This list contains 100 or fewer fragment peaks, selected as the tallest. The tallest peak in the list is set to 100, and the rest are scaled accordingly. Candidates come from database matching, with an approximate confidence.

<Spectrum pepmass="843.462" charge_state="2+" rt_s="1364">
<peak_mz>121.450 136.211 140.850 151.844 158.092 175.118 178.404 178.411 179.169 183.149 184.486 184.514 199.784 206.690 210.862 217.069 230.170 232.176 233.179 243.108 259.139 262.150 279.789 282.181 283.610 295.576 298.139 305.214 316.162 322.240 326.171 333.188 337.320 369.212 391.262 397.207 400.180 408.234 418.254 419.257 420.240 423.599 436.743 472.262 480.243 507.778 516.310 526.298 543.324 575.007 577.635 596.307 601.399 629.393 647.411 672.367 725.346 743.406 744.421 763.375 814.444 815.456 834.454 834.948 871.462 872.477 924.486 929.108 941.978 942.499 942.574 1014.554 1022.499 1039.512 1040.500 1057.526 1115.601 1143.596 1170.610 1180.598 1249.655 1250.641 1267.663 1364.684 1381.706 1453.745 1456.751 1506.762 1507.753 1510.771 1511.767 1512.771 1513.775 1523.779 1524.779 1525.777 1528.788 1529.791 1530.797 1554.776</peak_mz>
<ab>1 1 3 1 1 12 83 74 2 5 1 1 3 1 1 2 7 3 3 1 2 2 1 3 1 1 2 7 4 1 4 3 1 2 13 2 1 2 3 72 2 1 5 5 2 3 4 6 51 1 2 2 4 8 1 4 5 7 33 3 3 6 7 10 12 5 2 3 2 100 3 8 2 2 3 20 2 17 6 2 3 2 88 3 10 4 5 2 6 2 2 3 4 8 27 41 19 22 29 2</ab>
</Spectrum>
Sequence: (tmtpro)-NPLDAGAAEPIASR
ID confidence: 99%
Elemental formula: C66[13C]7H121N19[15N]2O24 | Monoisotopic mass: 1684.9069 Da | Backbone bonds with an ion: 12 of 13 | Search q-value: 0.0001 | Source protein: Citron Rho-interacting kinase (CIT, O14578) | Location: 10-23 | Precursor neutral mass: 1684.909 Da | Order not fixed by the main ion series: P10-I11
Peak identities: y1-NH3+ (158.092) | y1+ (175.118) | y2+ (262.150) | internal-PIA (282.181) | internal-AEP (298.139) | whole tag (305.214) | y3-NH3+ (316.162) | internal-PLD (326.171) | y3+ (333.188) | internal-PIAS (369.212) | a1+ (391.262) | internal-PLDA (397.207) | b1+ (419.257) | b2+ (516.310) | y5-NH3+ (526.298) | y5+ (543.324) | a3+ (601.399) | b3+ (629.393) | y6+ (672.367) | y7+ (743.406) | b4+ (744.421) | y8+ (814.444) | b5+ (815.456) | precursor-H2O++ (834.454) | precursor-NH3++ (834.948) | y9+ (871.462) | b6+ (872.477) | y10-H2O+ (924.486) | y10+ (942.499) | b8+ (1014.554) | y11-H2O+ (1039.512) | y11-NH3+ (1040.500) | y11+ (1057.526) | a9+ (1115.601) | b9+ (1143.596) | y12+ (1170.610) | y13-H2O+ (1249.655) | y13-NH3+ (1250.641) | y13+ (1267.663)

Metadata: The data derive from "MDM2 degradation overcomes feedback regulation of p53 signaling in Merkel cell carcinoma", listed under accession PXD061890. Sample organism: Homo sapiens. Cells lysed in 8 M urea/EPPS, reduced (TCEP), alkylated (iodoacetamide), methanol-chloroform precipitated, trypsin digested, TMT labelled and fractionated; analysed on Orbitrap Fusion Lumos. The digestion used trypsin. The spectra come from Orbitrap Fusion Lumos, and fragmentation was by HCD.